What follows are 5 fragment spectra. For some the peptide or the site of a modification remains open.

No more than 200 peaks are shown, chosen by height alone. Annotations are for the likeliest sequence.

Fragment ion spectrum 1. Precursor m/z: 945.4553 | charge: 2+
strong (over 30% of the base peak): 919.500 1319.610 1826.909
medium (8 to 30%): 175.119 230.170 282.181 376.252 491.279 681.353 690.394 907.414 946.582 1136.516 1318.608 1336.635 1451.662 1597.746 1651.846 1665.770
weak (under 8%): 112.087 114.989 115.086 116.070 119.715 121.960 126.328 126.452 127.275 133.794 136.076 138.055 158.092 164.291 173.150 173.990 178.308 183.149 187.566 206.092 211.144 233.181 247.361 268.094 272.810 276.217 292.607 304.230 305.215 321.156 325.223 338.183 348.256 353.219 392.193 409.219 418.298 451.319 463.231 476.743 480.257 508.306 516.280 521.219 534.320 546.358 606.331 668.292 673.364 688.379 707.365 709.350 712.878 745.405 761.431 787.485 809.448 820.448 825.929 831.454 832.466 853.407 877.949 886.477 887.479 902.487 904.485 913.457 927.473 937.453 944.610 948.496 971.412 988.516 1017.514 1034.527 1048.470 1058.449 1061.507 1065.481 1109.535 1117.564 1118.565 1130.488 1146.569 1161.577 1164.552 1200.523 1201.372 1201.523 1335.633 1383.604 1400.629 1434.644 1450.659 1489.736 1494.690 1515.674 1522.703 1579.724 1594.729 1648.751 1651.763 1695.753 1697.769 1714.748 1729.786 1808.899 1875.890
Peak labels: 919.50 = y9 | 681.35 = a3 | 690.39 = y6 | 175.12 = y1 | 491.28 = b2 | 376.25 = b1 | 282.18 = int(APL) | 1136.52 = b8-CH4SO | 907.41 = b5-CH4SO | 305.22 = intact tag | 832.47 = y8 | 913.46 = parent-CH4SO(2+) | 1034.53 = y10 | 321.16 = y2-NH3 | 1335.63 = y12-CH4SO | 348.26 = a1 | 353.22 = int(AAPL) | 673.36 = y6-NH3 | 761.43 = y7 | 480.26 = y4 | 409.22 = y3 | 709.35 = b3 | 1065.48 = b7-CH4SO | 338.18 = y2 | 1697.77 = b13-H2O | 1200.52 = b8 | 136.08 = imm Y | 971.41 = b5 | 1117.56 = y11-CH4SO | 1058.45 = b6 | 1450.66 = y13-CH4SO | 516.28 = int(PLAAY) | 158.09 = y1-NH3 | 392.19 = y3-NH3 | 463.23 = y4-NH3 | 112.09 = imm R-NH3
Peptide call: [TMTpro]-ADW[Dioxidation]M[Oxidation]DSAAPLAAYR (confidence 90%)
Formula: C76[13C]7H125N19[15N]2O27S
Error: +0.6 ppm
Protein's organism: Mus musculus

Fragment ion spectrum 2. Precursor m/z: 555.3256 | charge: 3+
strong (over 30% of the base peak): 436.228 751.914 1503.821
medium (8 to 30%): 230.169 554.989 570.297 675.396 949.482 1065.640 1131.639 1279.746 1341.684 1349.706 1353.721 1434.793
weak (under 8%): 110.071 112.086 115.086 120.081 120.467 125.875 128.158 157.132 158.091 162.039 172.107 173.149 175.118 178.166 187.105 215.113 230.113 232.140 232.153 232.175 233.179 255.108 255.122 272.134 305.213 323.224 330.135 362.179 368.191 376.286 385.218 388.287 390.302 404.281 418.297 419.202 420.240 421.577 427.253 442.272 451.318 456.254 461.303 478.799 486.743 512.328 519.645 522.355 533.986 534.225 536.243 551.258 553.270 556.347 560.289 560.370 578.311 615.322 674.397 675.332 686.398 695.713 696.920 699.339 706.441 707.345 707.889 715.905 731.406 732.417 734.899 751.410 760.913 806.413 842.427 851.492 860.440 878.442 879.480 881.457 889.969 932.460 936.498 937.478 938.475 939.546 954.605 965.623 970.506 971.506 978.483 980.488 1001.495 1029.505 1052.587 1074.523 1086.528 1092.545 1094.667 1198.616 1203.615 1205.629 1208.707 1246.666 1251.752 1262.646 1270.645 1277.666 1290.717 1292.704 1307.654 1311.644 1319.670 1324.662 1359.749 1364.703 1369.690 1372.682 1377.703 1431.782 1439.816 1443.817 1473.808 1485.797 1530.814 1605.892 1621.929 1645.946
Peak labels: 1131.64 = y7 | 570.30 = y5 | 1279.75 = b6 | 1208.71 = b5 | 305.21 = intact tag | 1094.67 = b4 | 418.30 = b1 | 175.12 = y1 | 1246.67 = y8 | 385.22 = y3 | 965.62 = b3 | 456.25 = y4 | 699.34 = y6 | 255.11 = y2-NH3 | 553.27 = y5-NH3 | 368.19 = y3-NH3 | 158.09 = y1-NH3 | 1251.75 = a6 | 390.30 = a1 | 272.13 = y2 | 615.32 = y8-NH3(2+) | 696.92 = b7(2+) | 112.09 = imm R-NH3
Peptide call: [TMTpro]-LDK[TMTpro]ENAID[Dehydrated]R (confidence 45%); else [TMTpro]-LDK[TMTpro]ENALD[Dehydrated]R (confidence 45%)

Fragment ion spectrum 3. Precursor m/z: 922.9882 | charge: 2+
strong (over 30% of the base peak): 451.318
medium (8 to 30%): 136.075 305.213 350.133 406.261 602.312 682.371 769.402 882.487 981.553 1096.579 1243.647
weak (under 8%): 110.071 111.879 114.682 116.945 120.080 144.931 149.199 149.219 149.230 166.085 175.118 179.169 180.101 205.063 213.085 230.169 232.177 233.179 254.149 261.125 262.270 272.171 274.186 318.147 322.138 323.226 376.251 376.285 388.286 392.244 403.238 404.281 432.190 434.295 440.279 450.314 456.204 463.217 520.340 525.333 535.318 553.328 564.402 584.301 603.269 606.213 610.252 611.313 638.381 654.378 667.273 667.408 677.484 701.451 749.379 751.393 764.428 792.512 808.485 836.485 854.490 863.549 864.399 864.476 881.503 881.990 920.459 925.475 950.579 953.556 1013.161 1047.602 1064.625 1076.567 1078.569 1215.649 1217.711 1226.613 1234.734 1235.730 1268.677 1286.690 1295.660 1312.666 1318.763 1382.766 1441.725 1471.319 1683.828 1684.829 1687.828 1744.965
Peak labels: 451.32 = y1 | 1096.58 = b7 | 882.49 = b5 | 1243.65 = b8 | 682.37 = b3 | 769.40 = b4 | 981.55 = b6 | 305.21 = intact tag | 406.26 = b1 | 553.33 = b2 | 864.48 = b5-H2O | 1215.65 = a8 | 854.49 = a5 | 654.38 = a3 | 1078.57 = b7-H2O | 751.39 = b4-H2O | 953.56 = a6 | 525.33 = a2 | 535.32 = b2-H2O | 434.30 = y1-NH3 | 120.08 = imm F
Peptide call: [+304.2071]-TFESLVDFC[+45.9877]K[+304.2071] picked at isotope +2 (confidence 90%)
Protein's organism: Mus musculus

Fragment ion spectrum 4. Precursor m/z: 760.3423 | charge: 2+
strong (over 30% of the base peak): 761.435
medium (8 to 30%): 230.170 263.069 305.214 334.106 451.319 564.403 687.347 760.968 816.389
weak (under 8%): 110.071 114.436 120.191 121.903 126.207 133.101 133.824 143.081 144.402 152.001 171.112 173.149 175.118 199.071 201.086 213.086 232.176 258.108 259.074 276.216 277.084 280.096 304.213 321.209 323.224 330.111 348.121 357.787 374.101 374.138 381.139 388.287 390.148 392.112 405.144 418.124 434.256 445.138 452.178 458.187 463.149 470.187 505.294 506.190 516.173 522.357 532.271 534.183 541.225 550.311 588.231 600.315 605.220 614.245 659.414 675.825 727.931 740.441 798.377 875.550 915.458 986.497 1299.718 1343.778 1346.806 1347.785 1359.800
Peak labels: 451.32 = y1 | 687.35 = y3 | 816.39 = y4 | 305.21 = intact tag | 334.11 = int(M[+15.9949]DA) | 915.46 = y5 | 374.10 = int(EM[+15.9949]D-H2O) | 600.32 = y2 | 445.14 = b4-H2O | 405.14 = int(M[+15.9949]DAA) | 534.18 = b5 | 463.15 = b4 | 201.09 = b2 | 986.50 = y6 | 516.17 = b5-H2O | 348.12 = b3 | 798.38 = y4-H2O | 258.11 = int(DAA) | 506.19 = a5 | 470.19 = b5-CH4SO | 330.11 = b3-H2O | 605.22 = b6 | 541.23 = b6-CH4SO | 392.11 = int(EM[+15.9949]D)
Peptide call: AEM[+15.9949]DAAVESC[+45.9877]K[+304.2071] (confidence 90%)
Protein's organism: Mus musculus

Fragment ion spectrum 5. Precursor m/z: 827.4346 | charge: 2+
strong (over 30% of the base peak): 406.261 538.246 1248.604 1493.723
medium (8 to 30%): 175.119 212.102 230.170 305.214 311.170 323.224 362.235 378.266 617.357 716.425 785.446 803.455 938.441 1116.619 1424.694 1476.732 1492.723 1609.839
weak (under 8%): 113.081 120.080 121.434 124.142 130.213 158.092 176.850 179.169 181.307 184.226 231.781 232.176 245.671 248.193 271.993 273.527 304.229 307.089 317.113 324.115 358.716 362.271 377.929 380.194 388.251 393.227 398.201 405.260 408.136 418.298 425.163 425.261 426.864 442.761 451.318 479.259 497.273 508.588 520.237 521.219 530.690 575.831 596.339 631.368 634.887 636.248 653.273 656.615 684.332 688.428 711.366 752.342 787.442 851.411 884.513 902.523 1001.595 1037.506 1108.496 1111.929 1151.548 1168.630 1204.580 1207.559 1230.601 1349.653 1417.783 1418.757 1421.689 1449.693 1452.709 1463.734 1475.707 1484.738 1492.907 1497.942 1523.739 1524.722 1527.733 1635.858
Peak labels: 1248.60 = y11 | 538.25 = y4 | 406.26 = b1 | 305.21 = intact tag | 938.44 = y8 | 378.27 = a1 | 1116.62 = b8 | 175.12 = y1 | 617.36 = b3 | 803.46 = b5 | 716.43 = b4 | 212.10 = int(PN) | 311.17 = int(PNV) | 785.45 = b5-H2O | 752.34 = y6 | 307.09 = y2-NH3 | 653.27 = y5 | 1001.60 = b7 | 324.12 = y2 | 425.16 = y3 | 1230.60 = y11-H2O | 408.14 = y3-NH3 | 1151.55 = y10 | 636.25 = y5-NH3 | 851.41 = y7 | 1037.51 = y9 | 688.43 = a4 | 158.09 = y1-NH3 | 521.22 = y4-NH3 | 497.27 = int(PNVSV) | 596.34 = int(PNVSVV) | 398.20 = int(PNVS) | 902.52 = b6 | 520.24 = y4-H2O | 884.51 = b6-H2O
Peptide call: [+304.2071]-TPNVSVVDLTC[+45.9877]R (confidence 90%)

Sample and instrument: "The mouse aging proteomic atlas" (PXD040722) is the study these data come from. Organism of origin: Mus musculus. The proteins were cleaved with trypsin. What were the spectra measured on? Orbitrap Fusion Lumos.